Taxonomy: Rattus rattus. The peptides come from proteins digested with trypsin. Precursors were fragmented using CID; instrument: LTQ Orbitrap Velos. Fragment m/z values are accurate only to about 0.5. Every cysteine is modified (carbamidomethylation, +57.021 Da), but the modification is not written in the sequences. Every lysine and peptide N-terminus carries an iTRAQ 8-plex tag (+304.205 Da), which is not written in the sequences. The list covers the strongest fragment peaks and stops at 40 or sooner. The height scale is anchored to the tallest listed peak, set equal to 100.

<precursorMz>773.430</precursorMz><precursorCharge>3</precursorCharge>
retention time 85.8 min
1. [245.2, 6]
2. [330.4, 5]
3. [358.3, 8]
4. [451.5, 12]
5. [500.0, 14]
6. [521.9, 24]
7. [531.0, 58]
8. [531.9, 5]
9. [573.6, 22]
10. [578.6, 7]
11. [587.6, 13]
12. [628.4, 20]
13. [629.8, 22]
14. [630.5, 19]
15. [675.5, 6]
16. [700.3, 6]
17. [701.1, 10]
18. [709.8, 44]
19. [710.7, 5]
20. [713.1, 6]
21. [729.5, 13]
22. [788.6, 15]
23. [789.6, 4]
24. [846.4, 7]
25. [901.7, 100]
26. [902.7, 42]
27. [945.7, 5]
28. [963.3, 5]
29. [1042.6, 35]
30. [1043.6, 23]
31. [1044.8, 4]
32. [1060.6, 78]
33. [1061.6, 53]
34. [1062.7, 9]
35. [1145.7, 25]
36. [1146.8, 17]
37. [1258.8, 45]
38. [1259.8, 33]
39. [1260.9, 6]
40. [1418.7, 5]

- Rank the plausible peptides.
  LAADLLPFIPSM(ox)TPGEVAR (prob. 0.99)

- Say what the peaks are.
  * 245.2 = b2²⁺
* 451.5 = b6²⁺
* 500.0 = b7²⁺
* 521.9 = y10-H2O²⁺
* 531.0 = y10²⁺
* 573.6 = b8²⁺
* 587.6 = y11²⁺
* 628.4 = y6
* 629.8 = b9²⁺
* 675.5 = b4
* 700.3 = y13-H2O²⁺
* 709.8 = y13²⁺
* 713.1 = b11-H2O²⁺
* 729.5 = y7
* 788.6 = b5
* 789.6 = b5 iso1
* 846.4 = b13²⁺
* 901.7 = b6
* 902.7 = b6 iso1
* 1060.6 = y10
* 1061.6 = y10 iso1
* 1145.7 = b8
* 1146.8 = b8 iso1
* 1258.8 = b9
* 1259.8 = b9 iso1

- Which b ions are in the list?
  b2, b4, b5, b6, b7, b8, b9 and b13.